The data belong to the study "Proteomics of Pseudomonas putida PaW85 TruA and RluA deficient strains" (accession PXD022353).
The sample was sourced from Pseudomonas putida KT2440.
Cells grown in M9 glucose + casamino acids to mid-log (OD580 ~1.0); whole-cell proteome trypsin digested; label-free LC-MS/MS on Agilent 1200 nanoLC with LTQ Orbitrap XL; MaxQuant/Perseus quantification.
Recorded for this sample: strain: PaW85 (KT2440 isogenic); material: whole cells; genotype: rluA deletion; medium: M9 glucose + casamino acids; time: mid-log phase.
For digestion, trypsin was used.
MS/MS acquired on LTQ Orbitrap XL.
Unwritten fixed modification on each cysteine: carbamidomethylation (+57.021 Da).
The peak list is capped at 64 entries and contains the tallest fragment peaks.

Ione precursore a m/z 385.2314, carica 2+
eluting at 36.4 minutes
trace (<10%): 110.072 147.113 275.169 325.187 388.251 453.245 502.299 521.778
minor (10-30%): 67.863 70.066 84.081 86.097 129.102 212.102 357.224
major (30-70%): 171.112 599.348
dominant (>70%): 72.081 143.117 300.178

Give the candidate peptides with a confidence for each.
#1 VAPNIQK, 0.99

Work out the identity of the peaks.
immonium P	70.066
immonium V	72.081
immonium K-NH3	84.081
immonium L/I	86.097
y1-H2O	129.102
a2	143.117
y1	147.113
b2	171.112
internal-PN	212.102
y2	275.169
y5²⁺	300.178
internal-PNI	325.187
y3	388.251
internal-PNIQ	453.245
y4	502.299
y5	599.348

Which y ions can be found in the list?
y1, y2, y3, y4 and y5.

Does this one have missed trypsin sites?
Missed sites: 0.